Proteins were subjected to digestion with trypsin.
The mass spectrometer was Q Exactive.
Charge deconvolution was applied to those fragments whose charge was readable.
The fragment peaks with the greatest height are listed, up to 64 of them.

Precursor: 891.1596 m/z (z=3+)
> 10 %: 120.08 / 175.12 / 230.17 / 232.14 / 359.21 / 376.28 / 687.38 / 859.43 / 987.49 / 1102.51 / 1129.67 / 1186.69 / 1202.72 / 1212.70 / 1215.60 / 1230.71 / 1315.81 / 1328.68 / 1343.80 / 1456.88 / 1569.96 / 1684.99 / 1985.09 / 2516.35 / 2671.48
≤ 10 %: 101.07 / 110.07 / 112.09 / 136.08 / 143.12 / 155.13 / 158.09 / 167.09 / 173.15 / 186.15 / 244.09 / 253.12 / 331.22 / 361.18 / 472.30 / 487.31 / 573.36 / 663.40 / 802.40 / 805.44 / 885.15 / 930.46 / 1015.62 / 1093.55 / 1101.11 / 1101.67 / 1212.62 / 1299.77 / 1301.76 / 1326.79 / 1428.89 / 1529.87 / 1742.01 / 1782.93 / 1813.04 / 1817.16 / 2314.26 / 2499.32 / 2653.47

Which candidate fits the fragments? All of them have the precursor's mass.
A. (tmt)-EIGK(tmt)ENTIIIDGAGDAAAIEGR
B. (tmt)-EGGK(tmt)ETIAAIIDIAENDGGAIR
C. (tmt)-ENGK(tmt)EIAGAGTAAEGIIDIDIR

A ((tmt)-EIGK(tmt)ENTIIIDGAGDAAAIEGR).

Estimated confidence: very high, 99%
Ions assigned: {"imm(R-NH3)": 112.09, "y1-NH3": 158.09, "y1": 175.12, "intact tag": 230.17, "y2": 232.14, "int(EN)": 244.09, "a1": 331.22, "b1": 359.21, "y3": 361.18, "b2": 472.30, "int(K(tmt)E)": 487.31, "b8-H2O++": 663.40, "y7": 687.38, "y8": 802.40, "y9": 859.43, "prec-H2O+++": 885.15, "y10": 930.46, "y11": 987.49, "b5": 1015.62, "a6": 1101.67, "y12": 1102.51, "b6": 1129.67, "a7": 1202.72, "b7-H2O": 1212.70, "y13": 1215.60, "b7": 1230.71, "a8": 1315.81, "y14": 1328.68, "b8": 1343.80, "a9": 1428.89, "b9": 1456.88, "b10": 1569.96, "b11": 1684.99, "b12": 1742.01, "b13": 1813.04, "b15": 1985.09, "prec": 2671.48}